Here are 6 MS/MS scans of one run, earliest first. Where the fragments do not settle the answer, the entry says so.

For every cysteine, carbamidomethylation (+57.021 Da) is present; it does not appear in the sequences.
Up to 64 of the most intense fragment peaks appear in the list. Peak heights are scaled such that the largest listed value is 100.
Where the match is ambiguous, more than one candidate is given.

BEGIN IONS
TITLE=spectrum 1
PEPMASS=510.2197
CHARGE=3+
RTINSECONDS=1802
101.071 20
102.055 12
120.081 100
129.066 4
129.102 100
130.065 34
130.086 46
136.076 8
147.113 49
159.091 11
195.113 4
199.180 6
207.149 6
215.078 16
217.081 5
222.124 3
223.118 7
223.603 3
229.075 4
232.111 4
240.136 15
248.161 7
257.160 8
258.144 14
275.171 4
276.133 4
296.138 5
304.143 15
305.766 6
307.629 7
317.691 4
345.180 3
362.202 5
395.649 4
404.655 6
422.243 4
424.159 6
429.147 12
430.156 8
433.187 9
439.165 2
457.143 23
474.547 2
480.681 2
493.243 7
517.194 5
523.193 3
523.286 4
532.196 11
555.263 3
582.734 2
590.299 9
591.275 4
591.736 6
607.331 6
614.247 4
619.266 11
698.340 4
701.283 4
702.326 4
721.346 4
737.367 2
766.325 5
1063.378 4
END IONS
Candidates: {"M(ox)REWFSETFQK and an aluminium ion in place of three protons (+23.958 Da), position not fixed by the fragments": "90%"}
What each peak is: 101.07 is immonium Q; 102.06 is immonium E; 120.08 is immonium F; 129.10 is y1-18; 130.09 is y1-17; 147.11 is y1; 159.09 is immonium W; 217.08 is internal-SE; 229.08 is b3^2+; 257.16 is y2-18; 258.14 is y2-17; 275.17 is y2; 276.13 is internal-FQ; 304.14 is b2; 395.65 is b5^2+; 422.24 is y3; 429.15 is a3; 430.16 is b6-18^2+; 439.17 is b6^2+; 457.14 is b3; 523.29 is y4; 721.35 is y6-18

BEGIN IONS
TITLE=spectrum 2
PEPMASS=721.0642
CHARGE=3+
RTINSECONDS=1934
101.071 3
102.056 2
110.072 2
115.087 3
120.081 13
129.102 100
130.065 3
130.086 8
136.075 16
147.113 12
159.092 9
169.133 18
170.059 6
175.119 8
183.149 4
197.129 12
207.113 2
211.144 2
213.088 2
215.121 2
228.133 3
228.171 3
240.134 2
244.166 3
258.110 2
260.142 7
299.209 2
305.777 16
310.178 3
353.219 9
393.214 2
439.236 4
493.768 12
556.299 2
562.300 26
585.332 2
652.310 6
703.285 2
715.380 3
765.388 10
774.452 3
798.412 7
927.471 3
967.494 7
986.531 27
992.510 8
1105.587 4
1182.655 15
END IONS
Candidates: {"KVAQELEEKLNILNNNYK at M+1": "99%"}
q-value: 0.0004
What each peak is: 101.07 is immonium Q; 102.06 is immonium E; 129.10 is y1-18; 130.09 is y1-17; 136.08 is immonium Y; 147.11 is y1; 211.14 is b2-17; 228.17 is b2; 299.21 is b3; 310.18 is y2; 556.30 is b5; 652.31 is y5; 765.39 is y6; 927.47 is b8; 992.51 is y8; 1105.59 is y9

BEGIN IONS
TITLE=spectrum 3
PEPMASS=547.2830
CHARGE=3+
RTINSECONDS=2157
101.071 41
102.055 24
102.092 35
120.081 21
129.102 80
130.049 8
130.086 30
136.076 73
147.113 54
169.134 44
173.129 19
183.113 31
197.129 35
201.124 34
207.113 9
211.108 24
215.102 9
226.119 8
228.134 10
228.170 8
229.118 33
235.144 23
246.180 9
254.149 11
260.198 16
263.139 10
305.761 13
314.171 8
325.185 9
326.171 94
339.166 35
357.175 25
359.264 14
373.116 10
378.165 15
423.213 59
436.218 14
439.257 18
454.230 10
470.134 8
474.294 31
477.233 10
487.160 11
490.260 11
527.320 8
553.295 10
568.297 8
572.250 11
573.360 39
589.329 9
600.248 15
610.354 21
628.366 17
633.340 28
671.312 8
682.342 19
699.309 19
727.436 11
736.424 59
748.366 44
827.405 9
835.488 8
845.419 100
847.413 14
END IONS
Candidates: {"EVQPVELPN(deam)CNLVK": "65%", "EVQPVELPNCN(deam)LVK": "30%"}
What each peak is, assuming the first: 101.07 is immonium Q; 102.06 is a1; 129.10 is y1-18; 130.09 is y1-17; 147.11 is y1; 201.12 is a2; 211.11 is b2-18; 228.17 is y2-18; 229.12 is b2; 246.18 is y2; 325.19 is internal-VQP; 326.17 is internal-PVE; 339.17 is b3-18; 357.18 is b3; 359.26 is y3; 373.12 is internal-PN(deam)C; 423.21 is y7^2+; 436.22 is b4-18; 439.26 is internal-PVEL; 454.23 is b4; 487.16 is internal-PN(deam)CN; 553.30 is b5; 600.25 is internal-PN(deam)CNL; 633.34 is y5; 682.34 is b6; 699.31 is internal-PN(deam)CNLV; 748.37 is y6; 845.42 is y7

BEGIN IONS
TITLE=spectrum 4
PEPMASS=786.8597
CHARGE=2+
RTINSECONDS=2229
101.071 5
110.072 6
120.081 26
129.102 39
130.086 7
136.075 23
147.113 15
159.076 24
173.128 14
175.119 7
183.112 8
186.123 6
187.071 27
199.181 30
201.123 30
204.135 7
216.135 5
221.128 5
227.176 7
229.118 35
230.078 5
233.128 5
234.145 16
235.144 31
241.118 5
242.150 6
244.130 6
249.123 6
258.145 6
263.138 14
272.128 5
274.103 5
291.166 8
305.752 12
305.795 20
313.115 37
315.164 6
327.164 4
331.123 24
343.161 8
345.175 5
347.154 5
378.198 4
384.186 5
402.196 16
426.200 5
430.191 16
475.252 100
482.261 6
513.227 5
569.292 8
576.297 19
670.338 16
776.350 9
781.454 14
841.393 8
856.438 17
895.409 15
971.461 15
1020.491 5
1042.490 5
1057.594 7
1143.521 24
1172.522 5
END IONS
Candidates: {"DASGVTFTW(diox)TPSSGK": "90%"}
Error: -3.5 ppm | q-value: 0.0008
What each peak is: 120.08 is immonium F; 129.10 is y1-18; 130.09 is y1-17; 147.11 is y1; 159.08 is a2; 173.13 is internal-VT-28; 183.11 is internal-VT-18; 186.12 is y2-18; 187.07 is b2; 201.12 is internal-VT; 204.14 is y2; 221.13 is internal-TF-28; 244.13 is internal-SGV; 249.12 is internal-TF; 258.15 is internal-GVT; 274.10 is b3; 291.17 is y3; 313.12 is b4-18; 315.16 is internal-ASGV; 331.12 is b4; 345.18 is internal-SGVT; 378.20 is y4; 402.20 is a5; 430.19 is b5; 475.25 is y5; 513.23 is b6-18; 576.30 is y6; 776.35 is y7-18; 895.41 is y8; 1042.49 is y9; 1143.52 is y10

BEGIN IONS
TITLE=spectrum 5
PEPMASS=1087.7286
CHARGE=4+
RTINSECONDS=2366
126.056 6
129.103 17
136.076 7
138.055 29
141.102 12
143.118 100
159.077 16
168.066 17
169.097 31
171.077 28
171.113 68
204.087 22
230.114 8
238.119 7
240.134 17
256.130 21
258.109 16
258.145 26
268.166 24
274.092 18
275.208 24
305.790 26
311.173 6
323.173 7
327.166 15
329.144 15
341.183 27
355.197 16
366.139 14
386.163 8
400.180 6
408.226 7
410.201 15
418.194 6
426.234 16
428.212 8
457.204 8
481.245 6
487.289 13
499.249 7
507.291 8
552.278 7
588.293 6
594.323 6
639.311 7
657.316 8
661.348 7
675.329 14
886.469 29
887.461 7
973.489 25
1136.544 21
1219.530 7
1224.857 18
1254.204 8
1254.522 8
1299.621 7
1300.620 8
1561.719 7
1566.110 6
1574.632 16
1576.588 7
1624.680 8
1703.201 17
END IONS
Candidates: {"GISTSAASPAVGTVGMDM(ox)DEDDDFSKWN(deam)FYYSPQSSPDKK": "35%", "GISTSAASPAVGTVGM(ox)DMDEDDDFSKWN(deam)FYYSPQSSPDKK": "35%", "GISTSAASPAVGTVGMDMDEDDDFSKW(ox)N(deam)FYYSPQSSPDKK": "10%"}
What each peak is, assuming the first: 129.10 is y1-18; 136.08 is immonium Y; 141.10 is internal-PA-28; 143.12 is a2; 159.08 is internal-SA; 169.10 is internal-PA; 171.11 is b2; 230.11 is internal-SAA; 238.12 is internal-ASP-18; 240.13 is b3-18; 256.13 is internal-ASP; 258.15 is b3; 268.17 is internal-PAV; 275.21 is y2; 327.17 is internal-AASP; 341.18 is b4-18; 355.20 is internal-SPAV; 400.18 is internal-SPQS; 426.23 is internal-PAVGT; 428.21 is b5-18; 487.29 is y4; 499.25 is b6-18; 588.29 is b7; 657.32 is b8-18; 661.35 is y6; 675.33 is b8; 886.47 is y8; 973.49 is y9; 1136.54 is y10; 1219.53 is y20-17^2+; 1254.20 is y33^3+; 1299.62 is y11; 1300.62 is y11 isotope; 1561.72 is y13; 1566.11 is y26-18^2+; 1624.68 is y27^2+

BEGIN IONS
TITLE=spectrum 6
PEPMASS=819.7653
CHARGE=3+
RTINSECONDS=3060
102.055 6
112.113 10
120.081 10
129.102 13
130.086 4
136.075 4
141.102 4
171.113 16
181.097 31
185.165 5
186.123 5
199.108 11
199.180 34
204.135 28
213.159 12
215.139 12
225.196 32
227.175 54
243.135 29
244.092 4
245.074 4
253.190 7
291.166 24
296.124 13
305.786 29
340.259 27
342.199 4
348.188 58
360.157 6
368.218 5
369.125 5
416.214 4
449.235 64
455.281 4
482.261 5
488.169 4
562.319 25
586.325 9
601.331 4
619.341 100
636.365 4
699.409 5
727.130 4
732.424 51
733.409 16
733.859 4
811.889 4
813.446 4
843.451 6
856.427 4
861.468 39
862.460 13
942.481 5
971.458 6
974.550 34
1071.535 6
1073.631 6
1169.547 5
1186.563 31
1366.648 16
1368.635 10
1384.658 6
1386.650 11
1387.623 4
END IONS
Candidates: unknown

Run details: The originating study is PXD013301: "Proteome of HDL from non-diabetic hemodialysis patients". The sample derives from Homo sapiens. Sample details: material: HDL from plasma; clinical group: hemodialysis, non-diabetic. The proteins were cleaved with trypsin. Instrument used: Q Exactive.